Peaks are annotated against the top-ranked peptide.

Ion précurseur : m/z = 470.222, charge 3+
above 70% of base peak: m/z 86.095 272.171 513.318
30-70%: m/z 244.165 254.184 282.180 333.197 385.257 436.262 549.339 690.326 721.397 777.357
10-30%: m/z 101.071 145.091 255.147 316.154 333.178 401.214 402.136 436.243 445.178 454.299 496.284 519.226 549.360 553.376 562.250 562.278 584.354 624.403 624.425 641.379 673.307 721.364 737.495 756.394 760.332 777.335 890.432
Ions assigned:
L/I immonium: 86.10
Q immonium: 101.07
a3: 244.17
y2: 333.20
b5: 519.23
y5-17: 673.31
y5: 690.33
y6-17: 760.33
y6: 777.36
y7: 890.43
Proposed peptide: TAVSC[Carbamidomethyl]LSQNDWK (probable, 90%)
Chemical formula: C59H93N17O21S
Calculated monoisotopic mass: 1407.6453 Da
Explained intensity: 27%
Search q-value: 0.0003
Organism: Homo sapiens
Measured neutral mass: 1407.644 Da
Residues whose order the peaks leave open: T1-C5, Q8-D10, W11-K12

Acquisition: Material from Homo sapiens was analysed. Tryptic peptides from 4 µg cell lysate, injected onto 2 m monolithic silica C18 capillary column (100 µm i.d.), 8 h gradient at 500 nL/min, TripleTOF 5600. The sample: material: induced pluripotent stem cells; strain: 32R1-P32. The protein sample was treated with trypsin for digestion. Instrument of acquisition: TripleTOF 5600.